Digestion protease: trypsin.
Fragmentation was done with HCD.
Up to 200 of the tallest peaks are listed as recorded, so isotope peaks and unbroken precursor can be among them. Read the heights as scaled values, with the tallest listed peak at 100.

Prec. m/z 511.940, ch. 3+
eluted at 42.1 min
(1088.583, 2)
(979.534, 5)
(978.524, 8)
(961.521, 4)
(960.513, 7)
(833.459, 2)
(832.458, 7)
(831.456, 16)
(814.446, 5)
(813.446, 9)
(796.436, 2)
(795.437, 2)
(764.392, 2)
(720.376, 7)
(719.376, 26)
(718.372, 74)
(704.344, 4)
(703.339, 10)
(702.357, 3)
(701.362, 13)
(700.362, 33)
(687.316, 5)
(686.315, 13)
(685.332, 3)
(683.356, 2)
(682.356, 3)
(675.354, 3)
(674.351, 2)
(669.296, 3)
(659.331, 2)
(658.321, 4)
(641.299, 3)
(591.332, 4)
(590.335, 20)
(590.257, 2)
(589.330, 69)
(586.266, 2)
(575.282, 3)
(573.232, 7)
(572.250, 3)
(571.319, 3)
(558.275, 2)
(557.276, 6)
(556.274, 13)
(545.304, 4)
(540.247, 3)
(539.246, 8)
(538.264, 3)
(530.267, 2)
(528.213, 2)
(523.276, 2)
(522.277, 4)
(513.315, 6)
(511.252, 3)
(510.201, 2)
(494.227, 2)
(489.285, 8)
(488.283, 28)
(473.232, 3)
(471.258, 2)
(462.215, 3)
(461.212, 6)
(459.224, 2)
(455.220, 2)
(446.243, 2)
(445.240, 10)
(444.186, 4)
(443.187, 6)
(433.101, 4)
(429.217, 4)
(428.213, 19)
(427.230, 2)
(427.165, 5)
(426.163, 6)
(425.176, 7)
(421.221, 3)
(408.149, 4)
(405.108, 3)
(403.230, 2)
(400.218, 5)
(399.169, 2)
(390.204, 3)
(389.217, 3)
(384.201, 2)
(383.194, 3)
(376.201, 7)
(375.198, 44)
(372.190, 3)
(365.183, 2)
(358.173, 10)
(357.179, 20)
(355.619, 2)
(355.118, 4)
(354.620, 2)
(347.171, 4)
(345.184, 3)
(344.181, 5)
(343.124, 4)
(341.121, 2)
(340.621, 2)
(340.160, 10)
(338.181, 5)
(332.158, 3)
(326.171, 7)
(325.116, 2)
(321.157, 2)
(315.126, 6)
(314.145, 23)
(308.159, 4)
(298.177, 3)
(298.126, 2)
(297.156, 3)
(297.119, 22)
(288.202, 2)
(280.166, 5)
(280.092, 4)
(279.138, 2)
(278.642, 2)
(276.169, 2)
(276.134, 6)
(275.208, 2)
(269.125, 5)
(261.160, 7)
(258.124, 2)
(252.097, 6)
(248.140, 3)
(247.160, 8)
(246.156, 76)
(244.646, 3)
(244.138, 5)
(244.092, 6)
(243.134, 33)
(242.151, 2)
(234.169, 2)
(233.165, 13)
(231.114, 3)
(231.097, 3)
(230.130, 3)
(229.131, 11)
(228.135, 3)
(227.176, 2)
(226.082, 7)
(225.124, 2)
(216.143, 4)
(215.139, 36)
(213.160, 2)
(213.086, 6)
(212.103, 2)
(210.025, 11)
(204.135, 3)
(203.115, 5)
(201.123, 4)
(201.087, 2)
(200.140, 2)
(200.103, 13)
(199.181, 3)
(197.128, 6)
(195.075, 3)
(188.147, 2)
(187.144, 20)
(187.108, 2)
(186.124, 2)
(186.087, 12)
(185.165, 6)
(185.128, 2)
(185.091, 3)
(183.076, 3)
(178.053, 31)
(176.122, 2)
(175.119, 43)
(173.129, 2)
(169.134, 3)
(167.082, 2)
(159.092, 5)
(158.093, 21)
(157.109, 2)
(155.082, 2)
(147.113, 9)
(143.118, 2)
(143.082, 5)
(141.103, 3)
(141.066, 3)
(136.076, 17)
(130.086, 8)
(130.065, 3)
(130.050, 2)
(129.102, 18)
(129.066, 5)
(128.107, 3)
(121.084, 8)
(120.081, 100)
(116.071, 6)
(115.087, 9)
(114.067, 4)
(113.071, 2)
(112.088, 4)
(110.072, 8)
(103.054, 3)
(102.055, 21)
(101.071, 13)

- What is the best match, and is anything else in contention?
  IENAQFLETIEAR (0.90)

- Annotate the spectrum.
  101.071 imm(Q); 102.055 imm(E); 112.088 imm(R-NH3); 120.081 imm(F); 121.084 imm(F) M+1; 157.109 y1-H2O; 158.093 y1-NH3; 175.119 y1; 176.122 y1 M+1; 183.076 internal EA-H2O; 186.087 internal NA; 200.103 internal AQ; 201.087 internal EA; 213.086 internal ET-H2O; 215.139 a2; 216.143 a2 M+1; 225.124 b2-H2O; 226.082 internal EN-H2O; 229.131 y2-NH3; 231.097 internal ET; 233.165 internal FL-CO; 234.169 internal FL-CO M+1; 243.134 b2; 244.092 internal EN; 244.138 b2 M+1; 244.646 y4^2+; 246.156 y2; 247.160 y2 M+1; 248.140 internal QF-CO; 261.160 internal FL; 276.134 internal QF; 314.145 internal NAQ; 326.171 internal LET-H2O; 344.181 internal LET; 347.171 internal AQF; 357.179 b3; 358.173 y3-NH3; 372.190 internal FLE-H2O; 375.198 y3; 376.201 y3 M+1; 389.217 internal QFL; 390.204 internal FLE; 400.218 a4; 428.213 b4; 429.217 b4 M+1; 443.187 internal ENAQ; 461.212 internal NAQF; 462.215 internal NAQF M+1; 471.258 y4-NH3; 488.283 y4; 489.285 y4 M+1; 538.264 b5-H2O; 539.246 b5-NH3; 540.247 b5-NH3 M+1; 556.274 b5; 557.276 b5 M+1; 558.275 b5 M+2; 571.319 y5-H2O; 589.330 y5; 590.335 y5 M+1; 685.332 b6-H2O; 686.315 b6-NH3; 687.316 b6-NH3 M+1; 700.362 y6-H2O; 701.362 y6-H2O M+1; 703.339 b6; 704.344 b6 M+1; 718.372 y6; 719.376 y6 M+1; 720.376 y6 M+2; 813.446 y7-H2O; 814.446 y7-H2O M+1; 831.456 y7; 832.458 y7 M+1; 833.459 y7 M+2; 960.513 y8-H2O; 961.521 y8-H2O M+1; 978.524 y8; 979.534 y8 M+1

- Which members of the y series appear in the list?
  y1, y2, y3, y4, y5, y6, y7 and y8.